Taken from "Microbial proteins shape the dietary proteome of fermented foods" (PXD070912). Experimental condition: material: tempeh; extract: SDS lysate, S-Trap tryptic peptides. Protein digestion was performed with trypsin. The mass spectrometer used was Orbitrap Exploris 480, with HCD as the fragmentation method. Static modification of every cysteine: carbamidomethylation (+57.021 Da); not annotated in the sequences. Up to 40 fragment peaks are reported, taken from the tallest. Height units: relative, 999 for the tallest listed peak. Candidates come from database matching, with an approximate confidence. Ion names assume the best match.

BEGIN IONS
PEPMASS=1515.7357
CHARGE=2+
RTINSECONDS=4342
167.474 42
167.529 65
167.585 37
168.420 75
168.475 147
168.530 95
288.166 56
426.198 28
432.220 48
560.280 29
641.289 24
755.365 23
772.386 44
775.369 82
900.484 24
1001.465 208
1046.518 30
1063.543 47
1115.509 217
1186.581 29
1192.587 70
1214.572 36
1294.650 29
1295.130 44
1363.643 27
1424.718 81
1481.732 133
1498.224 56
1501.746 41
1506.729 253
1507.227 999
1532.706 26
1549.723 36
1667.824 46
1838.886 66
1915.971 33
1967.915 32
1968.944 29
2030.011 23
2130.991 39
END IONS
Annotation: 288.166 [y(2) +P(ox)R] | 432.220 [y(4) +GS] | 560.280 [y(5) +Q] | 775.369 [y(7) +SQ] | 1001.465 [y(9) +PE] | 1115.509 [y(10) +N] | 1214.572 [y(11) +V] | 1424.718 [y(13) +PL] | 1481.732 [y(14) +G] | 1667.824 [y(15) +W] | 1838.886 [y(17) +GN] | 1967.915 [y(18) +E] | 2130.991 [y(19) +Y] | 1186.581 [y(21)(2+) +LK] | 772.386 [b(7)] | 900.484 [b(8) +K] | 1063.543 [b(9) +Y] | 1192.587 [b(10) +E] | 1363.643 [b(12) +GN] | 1549.723 [b(13) +W] | 1915.971 [b(17)] | 2030.011 [b(18) +N] | 426.198 [b(4)-NH3] | 641.289 [b(6)-H2O] | 755.365 [b(7)-NH3] | 1046.518 [b(9)-NH3] | 1532.706 [b(13)-NH3] | 1506.729 [precursor-H2O(2+)] | 1507.227 [precursor-NH3(2+)]
Matches:
1) QSQVSELKYEGNWGPLVNPESQQGSP(ox)R (0.75)